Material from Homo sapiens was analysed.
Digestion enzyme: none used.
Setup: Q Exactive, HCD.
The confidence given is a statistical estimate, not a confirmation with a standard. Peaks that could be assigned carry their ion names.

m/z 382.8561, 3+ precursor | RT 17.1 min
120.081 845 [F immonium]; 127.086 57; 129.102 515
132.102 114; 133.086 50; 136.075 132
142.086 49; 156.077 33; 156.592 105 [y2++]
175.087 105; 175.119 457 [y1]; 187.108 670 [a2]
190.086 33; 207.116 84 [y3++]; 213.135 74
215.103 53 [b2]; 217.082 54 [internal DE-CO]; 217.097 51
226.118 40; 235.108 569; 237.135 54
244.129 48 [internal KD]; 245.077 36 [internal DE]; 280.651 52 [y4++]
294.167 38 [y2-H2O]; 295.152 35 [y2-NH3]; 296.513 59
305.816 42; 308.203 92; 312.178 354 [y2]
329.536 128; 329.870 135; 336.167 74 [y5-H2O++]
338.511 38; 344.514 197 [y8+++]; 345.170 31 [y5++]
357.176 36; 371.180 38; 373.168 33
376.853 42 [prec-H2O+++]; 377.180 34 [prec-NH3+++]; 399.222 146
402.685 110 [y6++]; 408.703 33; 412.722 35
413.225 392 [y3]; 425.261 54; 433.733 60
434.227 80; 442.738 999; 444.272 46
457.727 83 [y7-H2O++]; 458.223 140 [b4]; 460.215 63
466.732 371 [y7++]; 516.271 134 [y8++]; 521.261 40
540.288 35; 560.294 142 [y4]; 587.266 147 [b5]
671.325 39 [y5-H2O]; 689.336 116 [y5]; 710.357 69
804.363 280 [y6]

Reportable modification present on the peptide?
Nope.

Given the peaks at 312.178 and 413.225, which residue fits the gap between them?
A gap of 101.047 fits threonine (T), residue mass 101.048.

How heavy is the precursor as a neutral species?
First m/z − 1.00728, then × 3: 1145.546 Da.

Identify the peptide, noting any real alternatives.
DVKDEFTHR, probability 0.99